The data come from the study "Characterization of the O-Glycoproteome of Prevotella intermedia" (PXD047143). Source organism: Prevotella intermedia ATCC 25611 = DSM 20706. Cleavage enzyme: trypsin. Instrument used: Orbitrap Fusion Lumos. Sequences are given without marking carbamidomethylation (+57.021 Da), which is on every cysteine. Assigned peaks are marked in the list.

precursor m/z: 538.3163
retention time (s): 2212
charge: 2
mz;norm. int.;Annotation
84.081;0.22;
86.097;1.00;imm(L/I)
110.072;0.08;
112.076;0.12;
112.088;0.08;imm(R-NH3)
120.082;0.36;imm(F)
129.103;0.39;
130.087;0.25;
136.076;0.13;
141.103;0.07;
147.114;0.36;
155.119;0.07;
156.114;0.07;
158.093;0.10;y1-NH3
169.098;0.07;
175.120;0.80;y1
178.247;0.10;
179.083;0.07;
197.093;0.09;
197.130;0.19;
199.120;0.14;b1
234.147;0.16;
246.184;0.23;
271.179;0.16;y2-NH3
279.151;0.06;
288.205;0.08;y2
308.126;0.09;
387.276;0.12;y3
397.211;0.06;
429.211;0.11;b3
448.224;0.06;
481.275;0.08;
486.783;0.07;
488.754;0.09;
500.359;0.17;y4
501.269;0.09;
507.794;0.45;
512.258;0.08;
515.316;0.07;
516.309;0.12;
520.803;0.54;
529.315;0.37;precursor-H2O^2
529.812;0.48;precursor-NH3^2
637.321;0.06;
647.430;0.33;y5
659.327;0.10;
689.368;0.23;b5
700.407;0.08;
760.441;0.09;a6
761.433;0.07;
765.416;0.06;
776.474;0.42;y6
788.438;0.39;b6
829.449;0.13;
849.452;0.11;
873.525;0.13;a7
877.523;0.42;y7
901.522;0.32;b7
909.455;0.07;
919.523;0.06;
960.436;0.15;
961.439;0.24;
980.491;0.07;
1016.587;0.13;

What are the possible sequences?
[+42.0106]-RTEFIVLR
ID confidence: probable